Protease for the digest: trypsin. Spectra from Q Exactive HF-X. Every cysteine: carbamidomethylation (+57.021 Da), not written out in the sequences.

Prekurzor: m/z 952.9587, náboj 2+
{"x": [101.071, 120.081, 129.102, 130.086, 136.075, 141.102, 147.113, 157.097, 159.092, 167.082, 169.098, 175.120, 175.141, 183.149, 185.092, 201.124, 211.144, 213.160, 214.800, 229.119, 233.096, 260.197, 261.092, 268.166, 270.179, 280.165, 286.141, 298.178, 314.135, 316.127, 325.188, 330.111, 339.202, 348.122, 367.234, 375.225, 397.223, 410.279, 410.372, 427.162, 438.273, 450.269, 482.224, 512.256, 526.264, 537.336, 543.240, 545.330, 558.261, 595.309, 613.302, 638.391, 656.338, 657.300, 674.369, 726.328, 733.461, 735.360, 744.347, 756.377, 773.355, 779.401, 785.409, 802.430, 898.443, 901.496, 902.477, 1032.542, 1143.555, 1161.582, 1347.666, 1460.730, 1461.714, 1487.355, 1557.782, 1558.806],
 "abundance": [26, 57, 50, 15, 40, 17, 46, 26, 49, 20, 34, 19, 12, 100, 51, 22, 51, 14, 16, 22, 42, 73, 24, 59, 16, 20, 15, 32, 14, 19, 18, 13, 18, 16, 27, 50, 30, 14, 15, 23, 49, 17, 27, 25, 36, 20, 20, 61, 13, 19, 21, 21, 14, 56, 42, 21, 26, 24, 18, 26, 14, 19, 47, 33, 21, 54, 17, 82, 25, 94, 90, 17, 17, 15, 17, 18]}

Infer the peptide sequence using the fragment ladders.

The precursor sits at m/z 952.9587 with charge 2+, so the neutral mass is 1903.903 Da.

y fragments, read from the C-terminus, starting with one water and one proton (19.018):
y1 147.113: +128.095 = K
y2 260.197: +113.084 = L/I
y3 375.225: +115.028 = D
y5 545.330: +170.105 = a gap consistent with A + V, or G + L/I
y6 674.369: +129.039 = E
y7 802.430: +128.061 = Q
y8 901.496: +99.066 = V
y9 1032.542: +131.046 = M
y10 1161.582: +129.040 = E
y11 1347.666: +186.084 = W
Whole peptide (MH+) minus the last y ion: 557.24 = an unread stretch

b fragments, read from the N-terminus, starting with one proton (1.007):
b2 261.092: +260.085 = a gap consistent with E + M
b3 348.122: +87.030 = S
b5 558.261: +210.139 = a gap consistent with L/I + P
b6 744.347: +186.086 = W

From these steps alone: (260.085 Da)S(210.139 Da)WEMVQE(170.105 Da)DLK. Leu and Ile weigh the same, so both are written L.

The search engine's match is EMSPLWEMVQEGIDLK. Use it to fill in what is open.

- EM: calculated 260.083, observed 260.085
- PL: calculated 210.137, observed 210.139
- GI: calculated 170.106, observed 170.105
Its calculated mass is 1903.906 Da, and the precursor gives 1903.903.

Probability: 99%
Ions assigned: imm Q (101.071); y1-H2O (129.102); y1-NH3 (130.086); y1 (147.113); int. SP-CO (157.097); imm W (159.092); int. SP-H2O (167.082); int. PL-CO (183.149); int. SP (185.092); int. ID-CO (201.124); int. PL (211.144); int. ID (229.119); a2 (233.096); y2 (260.197); b2 (261.092); int. SPL-H2O (280.165); int. GID (286.141); int. SPL (298.178); int. WE (316.127); b3-H2O (330.111); b3 (348.122); y3 (375.225); int. PLW (397.223); b4-H2O (427.162); int. PLWE (526.264); y5 (545.330); b5 (558.261); y6 (674.369); b6-H2O (726.328); b6 (744.347); int. PLWEMV (756.377); y13^2+ (779.401); y7-NH3 (785.409); y7 (802.430); y8 (901.496); y9 (1032.542); y10-H2O (1143.555); y10 (1161.582); y11 (1347.666); y12 (1460.730); y13 (1557.782)